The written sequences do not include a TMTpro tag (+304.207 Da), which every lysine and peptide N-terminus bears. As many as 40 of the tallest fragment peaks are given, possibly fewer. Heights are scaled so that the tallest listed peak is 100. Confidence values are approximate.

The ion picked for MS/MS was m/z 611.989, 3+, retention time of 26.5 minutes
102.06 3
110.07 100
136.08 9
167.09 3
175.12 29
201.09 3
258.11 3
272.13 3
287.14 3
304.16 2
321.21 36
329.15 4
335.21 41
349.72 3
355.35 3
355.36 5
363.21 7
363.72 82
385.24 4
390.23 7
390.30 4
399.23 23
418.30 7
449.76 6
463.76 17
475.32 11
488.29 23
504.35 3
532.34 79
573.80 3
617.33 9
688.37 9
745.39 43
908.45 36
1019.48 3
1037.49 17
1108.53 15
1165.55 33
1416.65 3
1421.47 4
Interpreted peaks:
y1: 175.12
y2: 304.16
y4: 488.29
y5: 617.33
y6: 688.37
y7: 745.39
y8: 908.45
y9: 1037.49
y10: 1108.53
y11: 1165.55
y14: 1416.65
b1: 418.30
b2: 475.32
b3: 532.34
b4++: 335.21
b5++: 363.72
b6++: 399.23
b7++: 463.76
b9++: 573.80
y2-NH3: 287.14
y9-H2O: 1019.48
b6-H2O++: 390.23
a1: 390.30
a3: 504.35
AE internal: 201.09
GAE internal: 258.11
AEA internal: 272.13
GAEA internal: 329.15
Imm-E: 102.06
Imm-H: 110.07
Imm-Y: 136.08
Top hit: IGGHGAEYGAEALER
Match probability: 0.99
Runners-up: n/a
Chemical formula: C73[13C]7H125N21[15N]2O26 | Calculated mass: 1832.9342 Da | Backbone bonds with an ion: 13 of 14 | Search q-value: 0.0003 | Neutral mass: 1832.945 Da | Order taken from the database: A12-L13

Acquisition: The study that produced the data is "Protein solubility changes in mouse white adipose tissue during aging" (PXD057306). The material is from Mus musculus. Conditions of this sample: run type: fraction series; material: white adipose tissue; fraction: basic pH reverse phase fraction 19. The proteins had been digested by trypsin. Instrument = Q Exactive HF; fragmentation = HCD.